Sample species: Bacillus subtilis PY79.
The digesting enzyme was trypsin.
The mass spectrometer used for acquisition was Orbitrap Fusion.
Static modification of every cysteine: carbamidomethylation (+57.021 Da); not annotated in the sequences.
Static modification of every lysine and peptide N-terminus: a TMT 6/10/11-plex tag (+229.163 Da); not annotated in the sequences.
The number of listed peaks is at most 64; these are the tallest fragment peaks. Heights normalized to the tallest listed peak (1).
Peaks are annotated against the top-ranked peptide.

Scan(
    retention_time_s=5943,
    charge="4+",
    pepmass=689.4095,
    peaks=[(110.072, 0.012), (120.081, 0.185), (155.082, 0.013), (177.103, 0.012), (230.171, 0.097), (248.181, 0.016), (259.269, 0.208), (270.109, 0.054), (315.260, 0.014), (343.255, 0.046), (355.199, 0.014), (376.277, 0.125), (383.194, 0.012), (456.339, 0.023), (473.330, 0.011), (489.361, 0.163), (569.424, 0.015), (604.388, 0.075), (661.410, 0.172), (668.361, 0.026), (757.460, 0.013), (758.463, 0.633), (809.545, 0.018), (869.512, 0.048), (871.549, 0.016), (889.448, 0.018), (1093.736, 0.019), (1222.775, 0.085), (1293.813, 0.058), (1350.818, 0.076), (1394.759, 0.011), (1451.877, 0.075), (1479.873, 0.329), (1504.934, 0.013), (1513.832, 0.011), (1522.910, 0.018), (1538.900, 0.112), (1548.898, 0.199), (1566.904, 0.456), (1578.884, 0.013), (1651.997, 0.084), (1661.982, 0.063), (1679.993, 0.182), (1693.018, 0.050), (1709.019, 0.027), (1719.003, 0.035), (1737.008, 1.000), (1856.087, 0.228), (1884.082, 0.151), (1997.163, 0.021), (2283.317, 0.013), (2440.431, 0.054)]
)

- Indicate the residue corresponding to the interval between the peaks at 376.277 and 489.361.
  With a residue mass of 113.084, leucine or isoleucine (L/I) matches the gap of 113.084.

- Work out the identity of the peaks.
  376.277: y1 +K
489.361: y2 +L
604.388: y3 +D
661.410: y4 +G
758.463: y5 +P
871.549: y6 +L
343.255: b1 +I
456.339: b2 +I
569.424: b3 +L
1093.736: b8
1222.775: b9 +E
1293.813: b10 +A
1479.873: b12 +GE
1566.904: b13 +S
1679.993: b14 +L
1737.008: b15 +G
1884.082: b16 +F
1997.163: b17 +L
809.545: b5-17
1548.898: b13-18
1661.982: b14-18
1719.003: b15-18
315.260: a1
1451.877: a12
1651.997: a14
1709.019: a15
1856.087: a16
155.082: internal PG
270.109: internal PGD
383.194: internal LPGD
120.081: F immonium
230.171: whole tag

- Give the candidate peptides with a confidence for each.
  IILTRPAVEAGESLGFLPGDLK
Estimated confidence: almost certain, 99%

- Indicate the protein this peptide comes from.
  PhoH-like protein (phoH, P46343), residues 163 to 184.